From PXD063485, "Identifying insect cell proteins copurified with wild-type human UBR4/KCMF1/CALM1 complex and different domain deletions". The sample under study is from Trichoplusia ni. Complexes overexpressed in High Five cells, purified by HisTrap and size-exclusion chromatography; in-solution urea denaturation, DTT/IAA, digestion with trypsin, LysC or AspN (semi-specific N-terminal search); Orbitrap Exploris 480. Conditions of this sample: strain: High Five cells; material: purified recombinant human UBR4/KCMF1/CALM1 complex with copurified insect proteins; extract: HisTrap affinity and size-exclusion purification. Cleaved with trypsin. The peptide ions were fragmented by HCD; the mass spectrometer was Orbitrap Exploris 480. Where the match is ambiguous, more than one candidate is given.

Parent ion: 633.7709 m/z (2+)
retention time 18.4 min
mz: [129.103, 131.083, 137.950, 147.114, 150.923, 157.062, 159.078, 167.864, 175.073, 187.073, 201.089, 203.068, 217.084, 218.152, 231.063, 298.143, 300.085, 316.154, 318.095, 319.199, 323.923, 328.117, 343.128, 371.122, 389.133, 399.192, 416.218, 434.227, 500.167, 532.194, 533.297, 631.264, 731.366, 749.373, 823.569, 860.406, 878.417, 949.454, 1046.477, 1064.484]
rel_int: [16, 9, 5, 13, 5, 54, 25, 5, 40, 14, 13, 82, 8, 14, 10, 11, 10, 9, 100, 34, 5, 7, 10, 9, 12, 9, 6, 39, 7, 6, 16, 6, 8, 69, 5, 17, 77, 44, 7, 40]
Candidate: SDDAEDTVDTAK, 0.99
Chemical formula: C49H79N13O26; Calculated mass: 1265.5259 Da; Mass error: +1.0 ppm; Bond coverage: 9 of 11; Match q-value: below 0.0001; Protein match: Spectrin beta chain, non-erythrocytic 1 isoform X1 (LOC113507246, A0A7E5WZP3); Position in protein: 1038-1049; Measured neutral mass: 1265.527 Da
Annotation: 318.095 [b3] | 203.068 [b2] | 878.417 [y8] | 749.373 [y7] | 949.454 [y9] | 175.073 [a2] | 1064.484 [y10] | 434.227 [y4] | 319.199 [y3] | 159.078 [int. DA-CO] | 860.406 [y8-H2O] | 129.103 [y1-H2O] | 533.297 [y5] | 187.073 [int. DA] | 218.152 [y2] | 201.089 [int. AE] | 147.114 [y1] | 389.133 [b4] | 298.143 [int. DTV-H2O] | 231.063 [int. DD] | 300.085 [b3-H2O] | 316.154 [int. DTV] | 371.122 [b4-H2O] | 217.084 [int. DT] | 731.366 [y7-H2O] | 500.167 [b5-H2O] | 1046.477 [y10-H2O] | 416.218 [y4-H2O]